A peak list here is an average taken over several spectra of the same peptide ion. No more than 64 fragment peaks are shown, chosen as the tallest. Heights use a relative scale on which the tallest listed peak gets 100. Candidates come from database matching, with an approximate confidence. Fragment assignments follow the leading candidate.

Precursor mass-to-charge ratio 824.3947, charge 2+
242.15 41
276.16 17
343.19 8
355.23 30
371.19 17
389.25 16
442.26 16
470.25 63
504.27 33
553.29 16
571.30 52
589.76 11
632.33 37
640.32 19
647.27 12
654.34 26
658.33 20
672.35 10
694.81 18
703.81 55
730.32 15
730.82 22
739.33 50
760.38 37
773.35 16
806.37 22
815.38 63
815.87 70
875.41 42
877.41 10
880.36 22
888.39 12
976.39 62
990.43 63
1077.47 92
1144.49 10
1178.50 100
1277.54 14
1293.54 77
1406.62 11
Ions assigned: 276.16 [y_2]; 389.25 [y_3]; 504.27 [y_4]; 632.33 [y_5]; 760.38 [y_6]; 875.41 [y_7]; 990.43 [y_8]; 1077.47 [y_9]; 1178.50 [y_10]; 589.76 [y_10^2+]; 1293.54 [y_11]; 647.27 [y_11^2+]; 1406.62 [y_12]; 703.81 [y_12^2+]; 739.33 [y_13^2+]; 242.15 [b_3]; 355.23 [b_4]; 470.25 [b_5]; 571.30 [b_6]; 658.33 [b_7]; 773.35 [b_8]; 888.39 [b_9]; 1144.49 [b_11]; 694.81 [y_12-18^2+]; 730.32 [y_13-18^2+]; 730.82 [y_13-17^2+]; 553.29 [b_6-18]; 640.32 [b_7-18]; 442.26 [a_5]; 815.38 [precursor-18^2+]; 815.87 [precursor-17^2+]
Candidate peptides:
1) GLALDTSDDQQDITR (confidence 99%)
Mods: none
Bonds covered: 12 of 14

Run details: The specimen is from Zea mays. Fragmented by CID.